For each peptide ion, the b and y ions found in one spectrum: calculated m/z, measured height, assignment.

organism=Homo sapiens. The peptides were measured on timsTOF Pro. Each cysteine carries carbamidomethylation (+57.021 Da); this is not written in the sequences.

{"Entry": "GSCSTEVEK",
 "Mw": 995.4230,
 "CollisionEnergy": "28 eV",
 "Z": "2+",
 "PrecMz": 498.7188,
 "mass": [375.22,504.27,605.31,692.35,852.38],
 "int": [923,635,559,999,533],
 "ann": ["y3","y4","y5","y6","y7"]}

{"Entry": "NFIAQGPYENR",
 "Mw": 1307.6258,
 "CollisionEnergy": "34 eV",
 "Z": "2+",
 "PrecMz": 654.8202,
 "mass": [262.12,375.20,418.20,446.24,574.30,581.27,678.32,735.34,863.40,934.44,1047.52],
 "int": [735,510,375,456,282,192,252,999,375,801,318],
 "ann": ["b2","b3","y3","b4","b5","y4","y5","y6","y7","y8","y9"]}

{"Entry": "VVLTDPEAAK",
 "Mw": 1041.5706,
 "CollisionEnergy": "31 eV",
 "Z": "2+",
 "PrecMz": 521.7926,
 "mass": [199.14,289.19,312.23,418.23,515.28,630.31,731.36,844.44,943.51],
 "int": [621,491,109,617,999,458,369,760,298],
 "ann": ["b2","y3","b3","y4","y5","y6","y7","y8","y9"]}

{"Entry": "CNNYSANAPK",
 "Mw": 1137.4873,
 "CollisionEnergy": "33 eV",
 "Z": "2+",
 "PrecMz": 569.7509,
 "mass": [244.17,315.20,389.12,429.25,500.28,587.31,639.22,750.38,864.42,978.46],
 "int": [948,999,461,709,888,307,563,692,435,367],
 "ann": ["y2","y3","b3","y4","y5","y6","b5","y7","y8","y9"]}

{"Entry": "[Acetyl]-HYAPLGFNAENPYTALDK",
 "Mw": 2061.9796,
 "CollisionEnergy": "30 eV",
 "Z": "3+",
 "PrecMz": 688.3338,
 "mass": [341.17,461.24,471.73,571.77,677.31,825.41,921.47,1050.51,1142.53],
 "int": [751,444,468,491,376,340,999,444,256],
 "ann": ["b6++","y8++","b8++","b10++","b12++","y15++","y8","y9","b10"]}

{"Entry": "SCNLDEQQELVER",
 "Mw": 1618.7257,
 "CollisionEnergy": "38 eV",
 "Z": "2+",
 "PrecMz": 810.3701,
 "mass": [248.07,304.16,362.11,403.23,475.20,516.31,590.22,645.36,719.27,773.42,901.47,1030.52,1145.54,1258.63,1372.67],
 "int": [987,477,574,999,408,528,402,557,402,637,448,241,482,178,408],
 "ann": ["b2","y2","b3","y3","b4","y4","b5","y5","b6","y6","y7","y8","y9","y10","y11"]}

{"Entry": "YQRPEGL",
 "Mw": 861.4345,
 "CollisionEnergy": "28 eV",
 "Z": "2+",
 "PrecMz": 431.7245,
 "mass": [415.22,448.23,571.32,674.33,699.38,731.35],
 "int": [303,579,452,384,999,511],
 "ann": ["y4","b3","y5","b5","y6","b6"]}

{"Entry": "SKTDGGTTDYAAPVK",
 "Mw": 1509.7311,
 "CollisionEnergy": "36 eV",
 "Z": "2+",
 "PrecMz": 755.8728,
 "mass": [343.23,432.21,489.23,647.30,763.40,864.45,1022.52,1079.54,1097.47,1168.51,1194.56,1295.61],
 "int": [855,752,741,999,556,587,803,937,669,814,639,639],
 "ann": ["y3","b4","b5","b7","y7","y8","y10","y11","b11","b12","y12","y13"]}

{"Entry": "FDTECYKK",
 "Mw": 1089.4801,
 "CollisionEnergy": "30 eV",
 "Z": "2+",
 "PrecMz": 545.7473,
 "mass": [275.21,364.15,493.19,598.30,727.34,828.39,943.42],
 "int": [999,580,345,426,654,521,441],
 "ann": ["y2","b3","b4","y4","y5","y6","y7"]}

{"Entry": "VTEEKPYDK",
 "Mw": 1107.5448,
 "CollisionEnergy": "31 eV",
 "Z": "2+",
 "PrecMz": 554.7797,
 "mass": [262.14,522.26,779.39,847.42,908.44,1009.48],
 "int": [325,999,840,787,409,855],
 "ann": ["y2","y4","y6","b7","y7","y8"]}

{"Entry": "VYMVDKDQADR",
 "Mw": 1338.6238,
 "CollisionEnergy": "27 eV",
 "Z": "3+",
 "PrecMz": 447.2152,
 "mass": [290.15,361.18,366.69,473.73,489.24,490.23,539.25,604.27,620.78,732.36,847.39,946.46],
 "int": [668,502,557,638,407,522,557,432,578,547,999,316],
 "ann": ["y2","y3","y6++","y8++","y4","b8++","y9++","y5","y10++","y6","y7","y8"]}

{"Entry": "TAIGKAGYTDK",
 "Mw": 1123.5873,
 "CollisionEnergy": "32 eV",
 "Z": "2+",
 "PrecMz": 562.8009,
 "mass": [526.25,583.27,599.35,654.31,762.41,782.40,839.43,952.51,978.49,1023.55],
 "int": [267,358,362,530,41,395,999,337,148,169],
 "ann": ["y4","y5","b7","y6","b8","y7","y8","y9","b10","y10"]}

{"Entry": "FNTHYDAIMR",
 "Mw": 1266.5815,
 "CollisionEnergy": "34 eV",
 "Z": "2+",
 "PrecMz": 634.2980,
 "mass": [419.24,490.28,605.31,768.37,849.35,905.43,1006.48],
 "int": [555,729,896,666,206,999,516],
 "ann": ["y3","y4","y5","y6","b7","y7","y8"]}

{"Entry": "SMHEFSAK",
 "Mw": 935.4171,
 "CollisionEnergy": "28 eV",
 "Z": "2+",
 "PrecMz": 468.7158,
 "mass": [305.18,356.14,452.25,485.18,581.29,632.25,718.35,719.28],
 "int": [487,422,378,313,999,616,234,388],
 "ann": ["y3","b3","y4","b4","y5","b5","y6","b6"]}